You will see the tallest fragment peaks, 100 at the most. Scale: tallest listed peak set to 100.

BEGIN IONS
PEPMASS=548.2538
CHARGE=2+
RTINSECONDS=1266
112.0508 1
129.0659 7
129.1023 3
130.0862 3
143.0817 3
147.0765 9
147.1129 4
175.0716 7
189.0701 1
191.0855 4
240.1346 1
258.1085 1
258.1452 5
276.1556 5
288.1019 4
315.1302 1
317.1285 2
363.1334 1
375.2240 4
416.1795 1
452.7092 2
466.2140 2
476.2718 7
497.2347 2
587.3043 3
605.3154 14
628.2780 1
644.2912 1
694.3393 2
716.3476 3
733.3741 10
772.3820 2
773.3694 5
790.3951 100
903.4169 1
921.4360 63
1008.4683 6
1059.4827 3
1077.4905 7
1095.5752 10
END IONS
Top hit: SSMGQETVEK
Match probability: 99%
Elemental formula: C43H74N12O19S; Taxon: Homo sapiens; Measured neutral mass: 1094.493 Da; Residues whose order the peaks leave open: none
Matched peaks: 790.3951 -> y7+ | 921.4360 -> y8+ | 605.3154 -> y5+ | 733.3741 -> y6+ | 147.0765 -> a2+ | 476.2718 -> y4+ | 175.0716 -> b2+ | 1008.4683 -> y9+ | 773.3694 -> y7-NH3+ | 276.1556 -> y2+ | 258.1452 -> y2-H2O+ | 375.2240 -> y3+ | 288.1019 -> b3-H2O+ | 147.1129 -> y1+ | 716.3476 -> y6-NH3+ | 129.1023 -> y1-H2O+ | 587.3043 -> y5-H2O+ | 130.0862 -> y1-NH3+ | 452.7092 -> y8-NH3++ | 772.3820 -> y7-H2O+ | 317.1285 -> internal MGQ | 363.1334 -> b4+ | 189.0701 -> internal MG | 416.1795 -> internal GQET | 315.1302 -> internal GQE | 258.1085 -> internal QE | 903.4169 -> y8-H2O+

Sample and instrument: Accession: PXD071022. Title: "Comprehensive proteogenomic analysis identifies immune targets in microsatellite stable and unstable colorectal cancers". The sample originates from Homo sapiens. Experimental condition: material: primary tumor tissue (colon); clinical group: gastrointestinal stromal tumor; extract: HLA class I peptides (W6/32 immunoprecipitation). A protease was not used on the sample before the peptides were measured. Mass spectrometer used: Orbitrap Ascend.